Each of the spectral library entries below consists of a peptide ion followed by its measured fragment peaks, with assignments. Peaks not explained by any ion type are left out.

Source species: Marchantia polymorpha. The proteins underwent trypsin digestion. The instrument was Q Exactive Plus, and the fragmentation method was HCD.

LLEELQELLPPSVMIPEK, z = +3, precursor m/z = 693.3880
101.071/5.1 Q immonium|102.055/8.4 E immonium|104.052/7.3 M immonium|129.101/8.8 y1-H2O|130.064/7.4 y2-NH3(2+)|130.085/4.6 y1-NH3|
147.112/15.1 y1|199.179/10.0 a2|227.173/9.6 b2|276.157/5.7 y2|354.163/4.9 internal LEE-H2O|371.190/7.7 internal ELQ|
372.173/5.0 internal LEE|373.206/23.9 y3|450.744/20.4 y8(2+)|485.258/8.6 b4|499.269/100.0 y9(2+)|512.250/10.5 internal PPSVM|
598.338/8.4 b5|625.334/24.2 internal PPSVMI|726.394/8.2 b6|803.429/7.5 y7|855.444/26.9 b7|900.474/17.7 y8|
968.515/13.3 b8|997.531/46.9 y9
Conf.: almost certain

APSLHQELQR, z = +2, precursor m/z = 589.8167
110.071/27.2 H immonium|112.087/6.9 R-NH3 immonium|141.102/35.9 a2|169.097/25.0 b2|175.118/31.1 y1|185.091/8.4 internal PS|
201.123/7.8 internal SL|238.117/24.9 b3-H2O|256.128/29.5 b3|266.121/8.2 internal HQ|303.176/11.3 y2|351.201/7.6 b4-H2O|
405.712/44.3 y6(2+)|416.259/16.4 y3|462.254/20.8 y7(2+)|496.768/15.6 y8-H2O(2+)|505.774/18.5 y8(2+)|545.302/36.1 y4|
545.789/7.0 y9-NH3(2+)|554.296/100.0 y9(2+)|563.293/8.3 internal PSLHQ|580.814/27.5 p-H2O(2+)|673.361/66.2 y5|810.418/97.9 y6|
923.494/20.3 y7|1010.537/56.1 y8
Conf.: almost certain